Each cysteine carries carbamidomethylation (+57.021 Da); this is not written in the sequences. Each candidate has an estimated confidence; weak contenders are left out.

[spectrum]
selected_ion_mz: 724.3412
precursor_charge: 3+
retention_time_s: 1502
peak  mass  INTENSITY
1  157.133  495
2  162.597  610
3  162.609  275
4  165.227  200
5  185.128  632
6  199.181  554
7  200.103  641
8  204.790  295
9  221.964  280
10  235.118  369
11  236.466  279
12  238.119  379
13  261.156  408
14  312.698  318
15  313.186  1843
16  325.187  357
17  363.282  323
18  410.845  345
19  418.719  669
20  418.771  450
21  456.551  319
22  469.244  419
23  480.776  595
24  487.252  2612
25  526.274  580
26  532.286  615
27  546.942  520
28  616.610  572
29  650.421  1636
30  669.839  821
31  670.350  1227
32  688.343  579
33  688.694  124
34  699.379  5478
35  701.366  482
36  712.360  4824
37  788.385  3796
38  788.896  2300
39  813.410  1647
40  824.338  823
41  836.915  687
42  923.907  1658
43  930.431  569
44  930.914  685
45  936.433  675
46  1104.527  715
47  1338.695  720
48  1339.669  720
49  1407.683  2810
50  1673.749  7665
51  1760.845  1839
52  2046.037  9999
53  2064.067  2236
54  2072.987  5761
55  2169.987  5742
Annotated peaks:
261.156: y(2) +NK
487.252: y(4) +PE
712.360: y(7) +PGA
813.410: y(8) +T
669.839: y(13)(2+)
1673.749: y(16) +PAS(ph)
185.128: b(2) +LA
313.186: b(3) +Q
469.244: y(4)-18
526.274: y(10)-18(2+)
1407.683: y(14)-98
788.385: y(16)-98(2+)
1760.845: y(18)-98
157.133: a(2)
Peptide matches:
- LAQANPAS(ph)PGDQKTPGAPENK (confidence 0.90)
PTMs: phosphorylation on S8; Formula: C88H144N27O35P; Error: -1.8 ppm; Intensity explained: 37%; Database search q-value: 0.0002; Residues the ladder does not order: L1-A2, A4-N5, P6-S8, P9-K13, P15-A17, P18-E19, N20-K21

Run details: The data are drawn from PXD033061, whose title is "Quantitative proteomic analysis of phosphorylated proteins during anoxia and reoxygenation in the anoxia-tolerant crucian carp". The analysed material came from Carassius carassius. Experimental condition: material: brain; extract: phosphopeptides (TiO2 enrichment). Digest: trypsin. Instrument = Q Exactive.